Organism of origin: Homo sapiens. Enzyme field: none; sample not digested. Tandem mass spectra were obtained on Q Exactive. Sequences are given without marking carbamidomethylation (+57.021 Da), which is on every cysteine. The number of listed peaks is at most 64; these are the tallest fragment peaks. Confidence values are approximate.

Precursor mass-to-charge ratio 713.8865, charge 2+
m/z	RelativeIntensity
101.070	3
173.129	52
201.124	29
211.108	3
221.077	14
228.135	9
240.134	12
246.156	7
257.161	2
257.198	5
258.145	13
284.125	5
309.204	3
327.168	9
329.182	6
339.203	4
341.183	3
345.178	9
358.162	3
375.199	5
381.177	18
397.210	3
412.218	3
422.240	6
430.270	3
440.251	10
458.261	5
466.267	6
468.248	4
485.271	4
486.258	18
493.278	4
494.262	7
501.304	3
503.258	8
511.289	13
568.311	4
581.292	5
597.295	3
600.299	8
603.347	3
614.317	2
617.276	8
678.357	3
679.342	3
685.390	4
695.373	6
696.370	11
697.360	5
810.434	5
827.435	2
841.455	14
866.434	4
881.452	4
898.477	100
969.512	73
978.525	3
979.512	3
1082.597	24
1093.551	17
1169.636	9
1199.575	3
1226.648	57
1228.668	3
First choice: TVGSLAGQPLQERA [secure]
Formula: C60H103N19O21 | Calculated mass: 1425.7576 Da | Bonds covered: 9 of 13 | From protein: Apolipoprotein E (APOE, P02649) | Position in protein: 212-225 | Residues the ladder does not order: T1-V2, Q8-L10, R13-A14
Fragment annotation: 101.070 immonium Q, 173.129 a2, 201.124 b2, 240.134 b3-H2O, 246.156 y2, 258.145 b3, 327.168 b4-H2O, 329.182 GSLA internal, 339.203 QPL internal, 345.178 b4, 375.199 y3, 430.270 a5, 440.251 b5-H2O, 458.261 b5, 468.248 PLQE internal, 503.258 y4, 511.289 b6-H2O, 568.311 b7-H2O, 696.370 b8-H2O, 841.455 y7, 881.452 y8-NH3, 898.477 y8, 969.512 y9, 1082.597 y10, 1169.636 y11, 1226.648 y12